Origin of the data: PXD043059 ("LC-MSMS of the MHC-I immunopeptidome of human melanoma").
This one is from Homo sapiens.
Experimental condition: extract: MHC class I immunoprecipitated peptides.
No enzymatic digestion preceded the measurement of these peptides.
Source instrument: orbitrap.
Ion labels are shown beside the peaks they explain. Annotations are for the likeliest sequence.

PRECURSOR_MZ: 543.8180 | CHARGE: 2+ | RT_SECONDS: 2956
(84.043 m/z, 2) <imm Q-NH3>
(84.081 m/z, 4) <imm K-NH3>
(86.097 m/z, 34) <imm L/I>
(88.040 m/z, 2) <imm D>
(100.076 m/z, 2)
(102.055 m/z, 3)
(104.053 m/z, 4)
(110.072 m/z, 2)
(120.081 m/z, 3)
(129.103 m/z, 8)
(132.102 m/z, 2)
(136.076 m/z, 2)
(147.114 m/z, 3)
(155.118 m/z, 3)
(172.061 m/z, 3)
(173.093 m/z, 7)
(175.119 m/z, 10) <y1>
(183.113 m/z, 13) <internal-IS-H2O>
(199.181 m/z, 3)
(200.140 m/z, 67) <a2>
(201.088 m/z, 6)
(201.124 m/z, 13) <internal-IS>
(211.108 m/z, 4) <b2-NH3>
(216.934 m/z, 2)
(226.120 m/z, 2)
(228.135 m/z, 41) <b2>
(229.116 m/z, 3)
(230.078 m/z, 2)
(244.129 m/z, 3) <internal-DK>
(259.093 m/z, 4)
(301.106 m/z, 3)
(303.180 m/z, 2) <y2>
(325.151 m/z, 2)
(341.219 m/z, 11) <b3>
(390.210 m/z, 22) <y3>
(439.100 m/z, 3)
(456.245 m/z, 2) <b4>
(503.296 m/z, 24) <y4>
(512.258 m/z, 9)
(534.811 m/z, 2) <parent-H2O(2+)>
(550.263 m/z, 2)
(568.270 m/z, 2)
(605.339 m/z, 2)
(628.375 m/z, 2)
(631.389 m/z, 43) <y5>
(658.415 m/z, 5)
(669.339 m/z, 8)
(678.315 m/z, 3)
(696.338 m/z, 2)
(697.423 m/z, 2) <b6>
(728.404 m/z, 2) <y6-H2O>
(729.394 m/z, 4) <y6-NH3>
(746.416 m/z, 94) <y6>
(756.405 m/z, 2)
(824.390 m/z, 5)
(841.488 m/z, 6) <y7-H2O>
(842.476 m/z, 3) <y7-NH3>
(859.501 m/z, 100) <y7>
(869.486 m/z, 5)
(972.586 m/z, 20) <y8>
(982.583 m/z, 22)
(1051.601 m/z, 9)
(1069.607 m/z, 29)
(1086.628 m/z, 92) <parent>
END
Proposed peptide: NLIDKISQR
Probability correct: 0.99
Modified residues: none | Molecular formula: C46H83N15O15 | Calculated mass: 1085.6193 Da | Share of listed intensity explained: 78% | Bonds covered: 8 of 8 | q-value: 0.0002